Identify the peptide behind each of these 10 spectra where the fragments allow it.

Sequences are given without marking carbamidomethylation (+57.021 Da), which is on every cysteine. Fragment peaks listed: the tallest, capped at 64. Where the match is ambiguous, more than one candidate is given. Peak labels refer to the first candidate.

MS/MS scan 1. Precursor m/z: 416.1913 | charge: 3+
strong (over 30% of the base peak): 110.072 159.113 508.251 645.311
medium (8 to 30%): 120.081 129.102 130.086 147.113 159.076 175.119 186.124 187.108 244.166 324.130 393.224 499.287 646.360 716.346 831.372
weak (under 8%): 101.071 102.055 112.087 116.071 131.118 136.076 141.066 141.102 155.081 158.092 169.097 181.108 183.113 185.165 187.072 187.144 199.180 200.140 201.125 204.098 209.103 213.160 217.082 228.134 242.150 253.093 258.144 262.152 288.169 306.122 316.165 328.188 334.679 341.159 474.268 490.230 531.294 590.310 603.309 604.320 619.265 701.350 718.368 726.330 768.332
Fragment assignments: none made
Likeliest peptide: no confident match
Measured neutral mass: 1245.552 Da

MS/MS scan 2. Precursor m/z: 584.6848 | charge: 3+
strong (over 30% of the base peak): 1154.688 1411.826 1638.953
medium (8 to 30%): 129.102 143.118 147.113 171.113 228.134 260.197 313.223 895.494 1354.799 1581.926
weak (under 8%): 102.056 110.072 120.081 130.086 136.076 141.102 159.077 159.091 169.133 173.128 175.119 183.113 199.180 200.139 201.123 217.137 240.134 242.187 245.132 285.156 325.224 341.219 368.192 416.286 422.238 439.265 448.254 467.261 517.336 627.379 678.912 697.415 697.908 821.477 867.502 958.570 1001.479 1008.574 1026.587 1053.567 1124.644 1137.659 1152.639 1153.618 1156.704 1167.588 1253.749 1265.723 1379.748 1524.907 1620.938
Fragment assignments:
  1411.83 y(14)
  1154.69 y(11)
  1638.95 y(17)
  228.13 b(3)
  313.22 a(4)
  171.11 b(2)
  143.12 a(2)
  1581.93 y(16)
  147.11 y(1)
  260.20 y(2)
  129.10 y(1)-H2O
  1354.80 y(13)
  130.09 y(1)-NH3
  627.38 y(12)^2
  200.14 a(3)
  1524.91 y(15)
  1620.94 y(17)-H2O
  173.13 internal TV-CO
  285.16 internal GGIG
  697.42 y(14)-H2O^2
  201.12 internal TV
  242.19 y(2)-H2O
  517.34 y(5)
  341.22 b(4)
  159.08 internal GT
  416.29 y(4)
  183.11 internal TV-H2O
  958.57 y(9)
  1137.66 y(11)-NH3
  1253.75 y(12)
  697.91 y(14)-NH3^2
  102.06 immonium E
Likeliest peptide: IGGIGTVPVGRVETGVLK (strong, 90%)
PTMs: none | Error: +1.2 ppm | Measured neutral mass: 1751.033 Da

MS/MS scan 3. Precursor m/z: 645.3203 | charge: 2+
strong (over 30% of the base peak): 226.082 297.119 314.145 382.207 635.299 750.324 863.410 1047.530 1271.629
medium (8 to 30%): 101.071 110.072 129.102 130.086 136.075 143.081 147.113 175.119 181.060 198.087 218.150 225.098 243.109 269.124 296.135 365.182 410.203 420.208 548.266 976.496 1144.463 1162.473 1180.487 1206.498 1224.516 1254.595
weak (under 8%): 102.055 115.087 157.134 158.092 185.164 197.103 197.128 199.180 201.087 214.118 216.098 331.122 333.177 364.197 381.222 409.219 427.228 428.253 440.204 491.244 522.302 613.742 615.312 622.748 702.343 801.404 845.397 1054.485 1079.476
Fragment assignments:
  314.15 b(5)
  1047.53 y(9)
  243.11 b(4)
  976.50 y(8)
  296.14 b(5)-H2O
  225.10 b(4)-H2O
  175.12 y(1)
  102.06 immonium E
  158.09 a(3)
Likeliest peptide: GGAGAGESRERSR (weak, 50%); anything else (weak, 50%)
Measured neutral mass: 1288.626 Da

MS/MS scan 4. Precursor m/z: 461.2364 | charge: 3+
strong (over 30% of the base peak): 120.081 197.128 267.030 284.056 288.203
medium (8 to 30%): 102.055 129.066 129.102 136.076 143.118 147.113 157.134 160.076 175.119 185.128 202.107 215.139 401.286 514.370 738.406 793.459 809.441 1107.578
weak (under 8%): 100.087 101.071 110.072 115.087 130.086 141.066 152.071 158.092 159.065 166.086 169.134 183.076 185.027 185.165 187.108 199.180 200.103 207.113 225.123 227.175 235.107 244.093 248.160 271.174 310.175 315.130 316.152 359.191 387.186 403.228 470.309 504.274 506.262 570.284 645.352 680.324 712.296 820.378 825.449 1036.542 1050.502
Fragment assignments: none made
Likeliest peptide: unidentified
Measured neutral mass: 1380.687 Da

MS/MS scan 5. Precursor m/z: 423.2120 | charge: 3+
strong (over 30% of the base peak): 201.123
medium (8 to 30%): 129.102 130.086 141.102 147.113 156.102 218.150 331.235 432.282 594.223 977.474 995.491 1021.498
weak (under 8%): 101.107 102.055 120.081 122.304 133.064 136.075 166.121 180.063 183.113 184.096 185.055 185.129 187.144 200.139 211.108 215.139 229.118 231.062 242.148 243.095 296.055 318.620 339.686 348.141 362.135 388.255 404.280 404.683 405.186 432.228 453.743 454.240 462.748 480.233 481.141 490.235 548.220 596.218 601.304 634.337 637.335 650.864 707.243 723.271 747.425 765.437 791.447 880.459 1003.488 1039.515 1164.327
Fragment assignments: none made
Likeliest peptide: unknown
Measured neutral mass: 1266.614 Da

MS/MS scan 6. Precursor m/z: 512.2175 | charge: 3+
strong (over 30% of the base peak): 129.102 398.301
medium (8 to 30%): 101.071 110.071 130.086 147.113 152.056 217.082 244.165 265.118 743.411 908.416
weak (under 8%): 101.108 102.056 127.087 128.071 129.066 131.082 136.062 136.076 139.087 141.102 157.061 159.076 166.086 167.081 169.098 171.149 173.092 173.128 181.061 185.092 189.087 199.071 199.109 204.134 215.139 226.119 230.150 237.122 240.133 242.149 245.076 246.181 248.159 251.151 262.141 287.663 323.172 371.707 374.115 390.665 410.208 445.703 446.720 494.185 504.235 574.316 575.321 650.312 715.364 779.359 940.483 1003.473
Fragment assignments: none made
Likeliest peptide: no confident match
Measured neutral mass: 1533.631 Da

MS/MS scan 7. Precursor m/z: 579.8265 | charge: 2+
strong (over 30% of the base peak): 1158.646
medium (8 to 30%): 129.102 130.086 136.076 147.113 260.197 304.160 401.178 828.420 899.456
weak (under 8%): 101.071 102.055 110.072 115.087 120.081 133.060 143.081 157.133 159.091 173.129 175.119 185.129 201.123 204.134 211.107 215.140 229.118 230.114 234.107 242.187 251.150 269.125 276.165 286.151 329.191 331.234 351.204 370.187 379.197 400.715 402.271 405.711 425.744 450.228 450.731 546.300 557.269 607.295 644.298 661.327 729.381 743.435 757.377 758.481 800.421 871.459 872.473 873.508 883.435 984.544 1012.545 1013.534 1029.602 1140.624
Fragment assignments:
  1158.65 precursor
  899.46 b(7)
  147.11 y(1)
  129.10 y(1)-H2O
  401.18 b(3)
  130.09 y(1)-NH3
  260.20 y(2)
  871.46 a(7)
  1012.55 b(8)
  758.48 y(6)
  984.54 a(8)
  286.15 b(2)
  1029.60 y(8)
  269.13 b(2)-NH3
  242.19 y(2)-H2O
  102.06 a(1)
  873.51 y(7)
  450.23 b(7)^2
  101.07 immonium Q
Likeliest peptide: ERDIEQKLK (moderate, 70%); anything else (very weak, 30%)
Measured neutral mass: 1157.638 Da

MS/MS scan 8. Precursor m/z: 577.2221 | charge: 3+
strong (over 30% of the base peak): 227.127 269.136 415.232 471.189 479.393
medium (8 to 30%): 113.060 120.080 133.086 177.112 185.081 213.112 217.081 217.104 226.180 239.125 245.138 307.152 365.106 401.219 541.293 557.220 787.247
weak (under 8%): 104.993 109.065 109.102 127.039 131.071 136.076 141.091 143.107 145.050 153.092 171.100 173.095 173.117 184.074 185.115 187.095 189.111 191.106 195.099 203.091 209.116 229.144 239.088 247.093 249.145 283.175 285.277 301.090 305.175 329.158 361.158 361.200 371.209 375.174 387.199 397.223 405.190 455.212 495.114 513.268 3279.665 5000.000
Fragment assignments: none made
Likeliest peptide: unidentified
Measured neutral mass: 1728.644 Da

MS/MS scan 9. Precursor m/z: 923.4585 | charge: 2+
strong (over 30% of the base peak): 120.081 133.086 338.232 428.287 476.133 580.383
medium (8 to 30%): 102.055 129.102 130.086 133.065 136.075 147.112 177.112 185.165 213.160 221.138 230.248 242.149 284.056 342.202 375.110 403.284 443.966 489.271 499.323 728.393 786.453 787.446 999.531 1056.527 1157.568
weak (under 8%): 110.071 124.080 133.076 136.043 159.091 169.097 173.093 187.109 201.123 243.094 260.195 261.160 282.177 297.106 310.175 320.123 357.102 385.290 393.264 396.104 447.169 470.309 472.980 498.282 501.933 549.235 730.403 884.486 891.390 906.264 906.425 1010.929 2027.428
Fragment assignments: none made
Likeliest peptide: none found
Measured neutral mass: 1844.902 Da

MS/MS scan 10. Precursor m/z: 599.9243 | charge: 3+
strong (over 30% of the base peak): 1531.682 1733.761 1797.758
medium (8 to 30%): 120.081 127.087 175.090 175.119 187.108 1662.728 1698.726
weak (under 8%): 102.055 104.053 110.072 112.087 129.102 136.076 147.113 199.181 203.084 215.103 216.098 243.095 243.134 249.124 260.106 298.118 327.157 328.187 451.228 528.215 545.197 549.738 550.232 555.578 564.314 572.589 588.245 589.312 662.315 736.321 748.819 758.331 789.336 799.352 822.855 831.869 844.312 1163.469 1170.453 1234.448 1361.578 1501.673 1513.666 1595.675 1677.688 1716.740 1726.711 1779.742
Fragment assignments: none made
Likeliest peptide: no confident match
Measured neutral mass: 1796.751 Da

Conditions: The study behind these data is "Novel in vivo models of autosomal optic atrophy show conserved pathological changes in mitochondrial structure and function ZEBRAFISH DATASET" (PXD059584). Taxonomy: Danio rerio. Digestion enzyme: trypsin. Acquired on Q Exactive. Fragment peaks have been charge-reduced to 1+ wherever their charge could be determined.